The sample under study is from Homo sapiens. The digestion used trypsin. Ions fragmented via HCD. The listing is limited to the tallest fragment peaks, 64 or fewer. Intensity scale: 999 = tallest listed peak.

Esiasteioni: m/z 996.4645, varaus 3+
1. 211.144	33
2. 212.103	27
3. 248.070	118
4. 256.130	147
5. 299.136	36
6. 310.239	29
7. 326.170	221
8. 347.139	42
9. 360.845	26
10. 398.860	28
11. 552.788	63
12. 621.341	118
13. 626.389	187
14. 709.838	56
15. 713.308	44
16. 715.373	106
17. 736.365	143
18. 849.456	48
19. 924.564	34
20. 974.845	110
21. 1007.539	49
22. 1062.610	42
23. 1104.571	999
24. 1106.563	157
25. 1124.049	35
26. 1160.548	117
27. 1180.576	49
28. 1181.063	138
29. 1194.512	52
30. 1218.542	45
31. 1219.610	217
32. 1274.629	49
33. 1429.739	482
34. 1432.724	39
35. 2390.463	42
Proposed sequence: SC(cam)VPNSPMWYSTFPIDPGTLDTMLTR as its M+1 isotope (likely); SC(cam)VPN(deam)SPMWYSTFPIDPGTLDTMLTR (long shot)
Source protein: Zinc finger MYM-type protein 4 (ZMYM4, Q5VZL5) | Species: Homo sapiens | Measured neutral mass: 2986.372 Da (M+1 peak)
Assignments (top candidate): 1104.571 (y10); 1429.739 (y13); 326.170 (int. PID); 1219.610 (y11); 256.130 (int. PGT); 736.365 (y6); 621.341 (y5); 248.070 (b2); 715.373 (y13(2+)); 552.788 (y10(2+)); 849.456 (y7); 713.308 (int. PNSPMW); 347.139 (b3); 299.136 (int. PNS); 211.144 (int. PI); 212.103 (int. PN)